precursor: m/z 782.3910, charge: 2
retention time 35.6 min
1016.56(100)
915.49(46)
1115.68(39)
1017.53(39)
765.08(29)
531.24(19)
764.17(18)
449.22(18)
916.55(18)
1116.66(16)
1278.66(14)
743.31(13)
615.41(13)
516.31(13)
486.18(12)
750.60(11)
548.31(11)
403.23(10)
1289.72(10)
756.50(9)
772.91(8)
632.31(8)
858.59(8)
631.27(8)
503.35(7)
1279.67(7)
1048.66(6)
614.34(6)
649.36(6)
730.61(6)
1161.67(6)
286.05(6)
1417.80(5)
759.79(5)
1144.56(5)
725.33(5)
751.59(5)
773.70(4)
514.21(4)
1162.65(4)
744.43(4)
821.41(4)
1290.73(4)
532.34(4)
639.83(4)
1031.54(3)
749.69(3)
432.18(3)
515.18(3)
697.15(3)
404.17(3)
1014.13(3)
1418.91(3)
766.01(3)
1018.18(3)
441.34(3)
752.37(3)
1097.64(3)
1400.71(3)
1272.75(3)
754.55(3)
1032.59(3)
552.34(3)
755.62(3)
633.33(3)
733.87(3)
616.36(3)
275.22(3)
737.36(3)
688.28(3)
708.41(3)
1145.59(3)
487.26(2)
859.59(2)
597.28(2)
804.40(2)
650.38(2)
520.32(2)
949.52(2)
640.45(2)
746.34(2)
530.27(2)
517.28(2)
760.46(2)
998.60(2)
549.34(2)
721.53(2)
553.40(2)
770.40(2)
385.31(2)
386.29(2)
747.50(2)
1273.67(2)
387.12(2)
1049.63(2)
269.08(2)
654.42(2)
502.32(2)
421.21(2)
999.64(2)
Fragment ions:
275.22: y3 +GAK
403.23: y4 +Q
516.31: y5 +I
615.41: y6 +V
743.31: y7 +Q
858.59: y8 +D
915.49: y9 +G
1016.56: y10 +T
1115.68: y11 +V
1278.66: y12 +Y
286.05: b3 +NGN
449.22: b4 +Y
548.31: b5 +V
649.36: b6 +T
821.41: b8 +GD
949.52: b9 +Q
1161.67: b11 +VI
1289.72: b12 +Q
1417.80: b14 +GA
385.31: y4-H2O
998.60: y10-H2O
1097.64: y11-H2O
269.08: b3-NH3
432.18: b4-NH3
530.27: b5-H2O
531.24: b5-NH3
631.27: b6-H2O
632.31: b6-NH3
804.40: b8-NH3
1031.54: b10-NH3
1144.56: b11-NH3
1400.71: b14-NH3
421.21: a4
520.32: a5
404.17: y4 M+1
517.28: y5 M+1
532.34: b5-NH3 M+1
549.34: b5 M+1
616.36: y6 M+1
633.33: b6-NH3 M+1
650.38: b6 M+1
744.43: y7 M+1
859.59: y8 M+1
916.55: y9 M+1
1017.53: y10 M+1
1032.59: b10-NH3 M+1
1116.66: y11 M+1
1145.59: b11-NH3 M+1
1162.65: b11 M+1
1279.67: y12 M+1
1290.73: b12 M+1
1418.91: b14 M+1
Possible sequences:
1) NGNYVTGDQVIQGAK, probability 99%
Theoretical neutral mass: 1562.7689 Da | Mass error: -0.9 ppm | Explained intensity: 70% | Bond coverage: 11 of 14 | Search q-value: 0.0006 | Protein match: Ig-like domain (Group 2) (SAMN02745229_02748, A0A1M5ZVN4) | Residues: 964-978 | Neutral mass: 1562.767 Da | Order not shown by the fragments: N1-N3, G13-A14

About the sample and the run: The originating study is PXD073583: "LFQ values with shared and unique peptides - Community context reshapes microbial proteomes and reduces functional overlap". The proteins were cleaved with trypsin. MS/MS fragmentation: CID. Fragment tolerance: 0.5 m/z.